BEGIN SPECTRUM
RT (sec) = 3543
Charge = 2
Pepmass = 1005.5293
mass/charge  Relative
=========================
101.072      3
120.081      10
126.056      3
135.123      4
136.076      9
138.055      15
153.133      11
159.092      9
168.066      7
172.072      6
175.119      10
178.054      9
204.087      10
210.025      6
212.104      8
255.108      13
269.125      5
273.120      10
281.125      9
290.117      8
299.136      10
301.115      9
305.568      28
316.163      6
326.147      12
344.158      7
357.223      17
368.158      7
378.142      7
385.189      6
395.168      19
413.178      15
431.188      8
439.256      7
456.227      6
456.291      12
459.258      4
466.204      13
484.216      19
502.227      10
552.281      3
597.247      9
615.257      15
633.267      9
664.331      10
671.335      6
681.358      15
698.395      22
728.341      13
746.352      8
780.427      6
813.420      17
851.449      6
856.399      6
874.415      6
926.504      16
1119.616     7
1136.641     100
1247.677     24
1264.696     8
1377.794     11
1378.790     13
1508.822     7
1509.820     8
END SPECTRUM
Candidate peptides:
1) AGGSASAMLQPLLDNQVGFK[Label:13C(6)]: 99%
Chemical formula: C81[13C]6H142N24O28S | Theoretical neutral mass: 2009.0347 Da | Mass error: +4.6 ppm | Protein: Proteasome subunit beta type-1 (Psmb1, O09061) | Position in protein: 164-183 | Residues the ladder does not order: A1-S4, P11-L12, N15-Q16, G18-F19
Fragment ions:
101.07 a2
120.08 immonium F
135.12 y1-H2O
153.13 y1
255.11 b4-H2O
273.12 b4
290.12 int. SAM
316.16 a5
326.15 b5-H2O
344.16 b5
357.22 y3
413.18 b6-H2O
431.19 b6
439.26 int. PLLD
456.29 y4
484.22 b7-H2O
502.23 b7
615.26 b8-H2O
633.27 b8
681.36 int. PLLDNQ
698.40 y6
728.34 b9-H2O
746.35 b9
813.42 y7
856.40 b10-H2O
874.42 b10
926.50 y8
1119.62 y10-NH3
1136.64 y10
1247.68 y11-NH3
1264.70 y11
1377.79 y12
1378.79 y12 M+1
1508.82 y13
1509.82 y13 M+1

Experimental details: The sample originates from Mus musculus. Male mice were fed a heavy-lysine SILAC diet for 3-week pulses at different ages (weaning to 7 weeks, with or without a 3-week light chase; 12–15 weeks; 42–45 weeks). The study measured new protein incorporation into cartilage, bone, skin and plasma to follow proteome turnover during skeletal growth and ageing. Recorded for this sample: treatment: pulsed SILAC heavy lysine diet. Digest: trypsin. Precursors were fragmented using HCD.